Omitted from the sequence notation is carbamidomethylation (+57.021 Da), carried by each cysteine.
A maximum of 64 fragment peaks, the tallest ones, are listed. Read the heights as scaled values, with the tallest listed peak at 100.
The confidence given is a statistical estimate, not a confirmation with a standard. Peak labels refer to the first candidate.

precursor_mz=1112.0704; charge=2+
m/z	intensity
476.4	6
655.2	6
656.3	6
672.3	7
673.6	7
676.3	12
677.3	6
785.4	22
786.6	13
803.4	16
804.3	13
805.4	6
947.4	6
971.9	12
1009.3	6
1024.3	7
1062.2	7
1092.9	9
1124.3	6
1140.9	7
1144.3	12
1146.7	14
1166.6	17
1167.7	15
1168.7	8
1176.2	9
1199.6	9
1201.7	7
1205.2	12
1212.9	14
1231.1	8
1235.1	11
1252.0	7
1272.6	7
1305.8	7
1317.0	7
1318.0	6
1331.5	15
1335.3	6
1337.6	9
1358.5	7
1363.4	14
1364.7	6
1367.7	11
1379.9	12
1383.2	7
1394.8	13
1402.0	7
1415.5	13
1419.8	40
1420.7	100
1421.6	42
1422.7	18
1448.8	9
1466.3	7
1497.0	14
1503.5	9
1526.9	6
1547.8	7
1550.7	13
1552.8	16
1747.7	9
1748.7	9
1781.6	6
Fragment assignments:
476.4  y4
655.2  b6-H2O
656.3  b6-NH3
676.3  y6
677.3  y6 M+1
1166.6  y10
1167.7  y10 M+1
1305.8  y12-NH3
1331.5  b12-H2O
1419.8  y13
1420.7  a13
1448.8  b13
1547.8  b14
1550.7  y14
1747.7  b16
1748.7  b16 M+1
Best match: TQ(deam)LTDLMPGVEYVVTVTAER
Conf.: 0.45
Could also be: TQLTDLMPGVEYVVTVTAER isolated at M+1 (confidence 0.15)
Either deamidation, or the instrument picked a heavier isotope.
Neutral mass: 2222.126 Da

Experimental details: The specimen is from Mus musculus. Experimental condition: treatment: pulsed SILAC heavy lysine diet. The digest was prepared with trypsin. The peptide ions were fragmented by CID. Low-resolution MS/MS; allow 0.5 m/z on fragment masses.